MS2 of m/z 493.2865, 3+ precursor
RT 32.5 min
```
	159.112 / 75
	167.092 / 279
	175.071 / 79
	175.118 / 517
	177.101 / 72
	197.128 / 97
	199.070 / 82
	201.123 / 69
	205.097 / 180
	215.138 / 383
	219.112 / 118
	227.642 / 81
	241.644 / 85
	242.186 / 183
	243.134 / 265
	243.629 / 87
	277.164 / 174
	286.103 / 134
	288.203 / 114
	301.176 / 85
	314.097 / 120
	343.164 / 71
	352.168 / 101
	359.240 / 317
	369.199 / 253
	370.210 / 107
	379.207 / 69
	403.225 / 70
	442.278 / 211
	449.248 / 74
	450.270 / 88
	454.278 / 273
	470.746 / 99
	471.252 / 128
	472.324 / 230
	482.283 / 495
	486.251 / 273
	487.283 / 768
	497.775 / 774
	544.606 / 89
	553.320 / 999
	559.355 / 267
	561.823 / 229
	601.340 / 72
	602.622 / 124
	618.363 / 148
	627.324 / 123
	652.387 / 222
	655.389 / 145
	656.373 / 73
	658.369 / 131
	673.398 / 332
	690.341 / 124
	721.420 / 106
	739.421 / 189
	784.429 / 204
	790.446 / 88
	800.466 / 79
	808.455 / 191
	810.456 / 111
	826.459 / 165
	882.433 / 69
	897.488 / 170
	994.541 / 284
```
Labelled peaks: y1 +R 175.118 | y2 +H[Carbamidomethyl] 369.199 | y3 +L 482.283 | y3²⁺ 241.644 | y4 +A 553.320 | y4²⁺ 277.164 | y5 +V 652.387 | y6²⁺ +S 370.210 | y7 +A 810.456 | y8 +S 897.488 | y8²⁺ 449.248 | y9 +P 994.541 | y9²⁺ 497.775 | y10²⁺ +K 561.823 | y11²⁺ +L 618.363 | y12³⁺ +L 450.270 | b2 +EL 243.134 | b8 826.459 | y2-NH3 352.168 | b7-H2O 721.420 | b8-H2O 808.455 | a2 215.138 | precursor-H2O³⁺ 487.283 | int. LK 242.186 | int. ALH[Carbamidomethyl] 379.207
ID: ELLKPSASVALH[Carbamidomethyl]R - fairly confident
PTMs: carbamidomethylation on H12
Theoretical neutral mass: 1476.8413 Da
Bond coverage: 12 of 12
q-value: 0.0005
Observed mass: 1476.838 Da

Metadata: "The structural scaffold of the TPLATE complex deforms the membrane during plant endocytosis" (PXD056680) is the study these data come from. The sample originates from Arabidopsis thaliana. The study determines the structure and flexibility of the plant TPLATE endocytic complex by integrative structural approaches including crosslinking mass spectrometry. Proteins were proteolysed with trypsin.